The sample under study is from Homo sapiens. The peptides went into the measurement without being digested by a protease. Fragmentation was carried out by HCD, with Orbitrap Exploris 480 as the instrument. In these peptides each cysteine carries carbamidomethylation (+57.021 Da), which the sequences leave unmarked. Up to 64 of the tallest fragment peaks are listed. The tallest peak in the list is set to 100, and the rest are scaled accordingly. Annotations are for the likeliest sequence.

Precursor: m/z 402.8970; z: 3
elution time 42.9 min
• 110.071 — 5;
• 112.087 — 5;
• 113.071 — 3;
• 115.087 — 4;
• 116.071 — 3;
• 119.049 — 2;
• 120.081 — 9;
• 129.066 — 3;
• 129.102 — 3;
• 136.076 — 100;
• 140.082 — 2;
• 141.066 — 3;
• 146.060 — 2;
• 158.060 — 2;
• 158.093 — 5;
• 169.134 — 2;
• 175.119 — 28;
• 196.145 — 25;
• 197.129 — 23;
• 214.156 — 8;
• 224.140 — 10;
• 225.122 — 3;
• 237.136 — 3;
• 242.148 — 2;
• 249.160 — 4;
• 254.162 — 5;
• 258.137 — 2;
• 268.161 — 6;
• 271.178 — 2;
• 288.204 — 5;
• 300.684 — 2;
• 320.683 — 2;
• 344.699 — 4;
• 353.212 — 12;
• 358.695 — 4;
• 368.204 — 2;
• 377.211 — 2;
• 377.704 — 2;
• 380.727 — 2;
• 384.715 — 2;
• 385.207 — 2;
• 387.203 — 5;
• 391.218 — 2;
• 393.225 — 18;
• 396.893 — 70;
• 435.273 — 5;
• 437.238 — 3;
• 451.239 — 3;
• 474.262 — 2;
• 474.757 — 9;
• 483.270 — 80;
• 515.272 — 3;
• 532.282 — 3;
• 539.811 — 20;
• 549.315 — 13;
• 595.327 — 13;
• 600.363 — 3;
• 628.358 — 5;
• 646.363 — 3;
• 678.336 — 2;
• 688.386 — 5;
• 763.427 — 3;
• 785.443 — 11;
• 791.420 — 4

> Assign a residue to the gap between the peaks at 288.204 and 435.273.
Peak-to-peak difference 147.069; matches phenylalanine (F), residue mass 147.068.

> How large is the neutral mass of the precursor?
1205.669 Da, from (m/z − 1.00728) × 3.

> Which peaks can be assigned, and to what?
136.076 immonium Y
483.270 y7^2
396.893 prec-18^3
175.119 y1
539.811 y8^2
393.225 y6-17^2
549.315 y4
353.212 y5^2
785.443 y6-17
224.140 b2-18
474.757 y7-17^2
120.081 immonium F
214.156 a2
268.161 y6^3
288.204 y2
158.093 y1-17
112.087 immonium R-17
628.358 internal PRNFL
688.386 y5-17
387.203 b3-18
435.273 y3
254.162 internal PR
344.699 y5-17^2
515.272 internal PRNF
451.239 b7-18^2
225.122 b2-17
320.683 b5-18^2
377.704 b6-18^2
368.204 internal PRN
271.178 y2-17
242.148 b2

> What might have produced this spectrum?
QLYPRNFLR
Confidence in the match: very strong
Next best: n/a